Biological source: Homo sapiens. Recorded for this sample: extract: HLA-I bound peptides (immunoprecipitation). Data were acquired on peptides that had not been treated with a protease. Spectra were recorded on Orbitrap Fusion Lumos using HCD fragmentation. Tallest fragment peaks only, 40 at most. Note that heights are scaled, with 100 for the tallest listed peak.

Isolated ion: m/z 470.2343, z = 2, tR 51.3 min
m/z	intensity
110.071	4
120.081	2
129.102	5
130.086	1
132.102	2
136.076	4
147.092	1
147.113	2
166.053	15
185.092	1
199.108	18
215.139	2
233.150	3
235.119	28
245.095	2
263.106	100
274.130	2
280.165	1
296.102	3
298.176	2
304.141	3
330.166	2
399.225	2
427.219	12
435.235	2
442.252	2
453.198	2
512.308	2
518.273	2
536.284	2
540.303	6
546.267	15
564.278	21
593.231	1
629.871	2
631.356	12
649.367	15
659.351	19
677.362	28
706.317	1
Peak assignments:
y1 +M[Oxidation] 166.053
y2 +P 263.106
b2 +HP 235.119
b4 +SL 435.235
b5 +E 564.278
b6 +I 677.362
y2-CH4SO 199.108
y2-H2O 245.095
b3-H2O 304.141
b5-H2O 546.267
b6-H2O 659.351
a5 536.284
a6 649.367
int PS 185.092
int PSL-H2O 280.165
int PSL 298.176
int SLE 330.166
int PSLE 427.219
int PSLEI 540.303
Imm-H 110.071
Assignment: HPSLEIPM[Oxidation]
Confidence in the match: 0.99
Modifications: oxidation on M8
Mass error: +1.0 ppm
Explained intensity: 85%
Cleavages seen: 5 of 7
Protein's organism: Homo sapiens